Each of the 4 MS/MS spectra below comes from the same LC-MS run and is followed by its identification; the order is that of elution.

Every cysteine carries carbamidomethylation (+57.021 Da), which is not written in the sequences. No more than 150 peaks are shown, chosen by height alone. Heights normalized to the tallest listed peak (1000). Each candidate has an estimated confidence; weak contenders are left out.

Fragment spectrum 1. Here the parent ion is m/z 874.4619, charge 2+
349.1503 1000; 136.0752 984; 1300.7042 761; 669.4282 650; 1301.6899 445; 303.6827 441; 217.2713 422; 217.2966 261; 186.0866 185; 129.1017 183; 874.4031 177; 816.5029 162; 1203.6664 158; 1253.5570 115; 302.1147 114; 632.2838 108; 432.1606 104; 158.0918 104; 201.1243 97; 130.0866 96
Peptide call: NAYVPYSHFPIGAALK
Confidence in the match: fairly high
Precursor mass error: -0.1 ppm
Share of listed intensity explained: 67%
Cleavages seen: 6 of 15
Source protein: Cytidine deaminase (IGS65_002660, A0AAX1K3L4)
Measured neutral mass: 1746.909 Da
Peaks accounted for:
y1-H2O	129.10
y1-NH3	130.09
imm(Y)	136.08
a2	158.09
b2	186.09
b3	349.15
PYSHF internal	632.28
y7	669.43
y8	816.50
y11	1203.67
y12	1300.70

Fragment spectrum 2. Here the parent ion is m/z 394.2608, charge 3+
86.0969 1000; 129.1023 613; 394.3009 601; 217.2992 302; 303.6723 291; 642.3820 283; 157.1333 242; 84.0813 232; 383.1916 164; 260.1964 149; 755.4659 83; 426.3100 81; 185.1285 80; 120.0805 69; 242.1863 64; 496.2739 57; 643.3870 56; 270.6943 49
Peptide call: LALKLPGLDLK
Confidence in the match: fairly high
Precursor mass error: +1.2 ppm
Share of listed intensity explained: 70%
Cleavages seen: 4 of 10
Source protein: Dihydroorotate dehydrogenase (pyrDB, Q8DTV0)
Measured neutral mass: 1179.761 Da
Peaks accounted for:
imm(K-NH3)	84.08
imm(L/I)	86.10
y1-H2O	129.10
a2	157.13
b2	185.13
y2-H2O	242.19
y2	260.20
PGLD internal	383.19
b4	426.31
PGLDL internal	496.27
y6	642.38
y6 isotope	643.39
y7	755.47

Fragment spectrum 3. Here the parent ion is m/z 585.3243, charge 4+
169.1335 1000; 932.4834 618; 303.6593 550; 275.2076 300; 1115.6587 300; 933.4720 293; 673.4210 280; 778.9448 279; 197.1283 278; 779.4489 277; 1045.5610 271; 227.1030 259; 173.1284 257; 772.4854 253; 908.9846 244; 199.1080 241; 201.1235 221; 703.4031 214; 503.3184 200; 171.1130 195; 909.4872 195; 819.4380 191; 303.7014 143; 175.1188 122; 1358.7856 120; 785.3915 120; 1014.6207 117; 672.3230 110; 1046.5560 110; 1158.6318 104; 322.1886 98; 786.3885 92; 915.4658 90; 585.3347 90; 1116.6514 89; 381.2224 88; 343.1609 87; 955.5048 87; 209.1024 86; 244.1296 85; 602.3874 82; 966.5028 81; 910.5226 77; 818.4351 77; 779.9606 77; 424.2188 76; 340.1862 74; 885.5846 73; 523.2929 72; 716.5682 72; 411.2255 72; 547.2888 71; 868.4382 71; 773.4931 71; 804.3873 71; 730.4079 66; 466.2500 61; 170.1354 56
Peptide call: LSLAHPEIAFTLINDGRELTK
Confidence in the match: fairly high
Precursor mass error: -0.5 ppm
Share of listed intensity explained: 29%
Cleavages seen: 7 of 20
Source protein: DNA mismatch repair protein MutL (mutL, Q8DRX0)
Measured neutral mass: 2337.268 Da
Peaks accounted for:
a2	173.13
b2	201.12
LAH internal	322.19
PEI internal	340.19
IND internal	343.16
PEIA internal	411.23
y9²⁺	523.29
y6	703.40
y13-H2O²⁺	730.41
y7	818.44
y16²⁺	908.98
y16²⁺ isotope	909.49
y8-NH3	915.47
y8	932.48
y9	1045.56
y9 isotope	1046.56
y10	1158.63

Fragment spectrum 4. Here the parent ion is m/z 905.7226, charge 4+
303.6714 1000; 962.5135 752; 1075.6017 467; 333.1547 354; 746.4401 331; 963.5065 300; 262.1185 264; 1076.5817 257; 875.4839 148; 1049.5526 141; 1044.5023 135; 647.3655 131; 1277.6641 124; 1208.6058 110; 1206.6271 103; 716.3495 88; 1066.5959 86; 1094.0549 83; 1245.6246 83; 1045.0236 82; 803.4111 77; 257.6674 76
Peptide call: FNAVIEFSHLSKEDLDEIVNLMLSEVNTTLAK
Confidence in the match: fairly high
Precursor mass error: +3.4 ppm
Share of listed intensity explained: 56%
Cleavages seen: 11 of 31
Source protein: Clp-like ATP-dependent protease, ATP-binding subunit (clp, Q8DUH3)
Measured neutral mass: 3618.861 Da
Peaks accounted for:
b2	262.12
b3	333.15
y6	647.37
y7	746.44
b7-H2O	803.41
y8	875.48
y9	962.51
b18²⁺	1044.50
y10	1075.60
b19²⁺	1094.05
y11	1206.63
b11	1245.62

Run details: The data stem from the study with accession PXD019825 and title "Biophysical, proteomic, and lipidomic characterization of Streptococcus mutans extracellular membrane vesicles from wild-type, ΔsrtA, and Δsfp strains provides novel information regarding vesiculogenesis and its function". The material is from Streptococcus mutans serotype C. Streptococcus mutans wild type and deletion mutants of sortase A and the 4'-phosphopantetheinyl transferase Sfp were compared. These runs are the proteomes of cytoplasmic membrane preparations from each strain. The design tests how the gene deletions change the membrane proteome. The sample: material: cytoplasmic membrane; medium: Terleckyj defined medium; genotype: wild type. Digestion enzyme: trypsin. For these measurements the instrument was Q Exactive HF.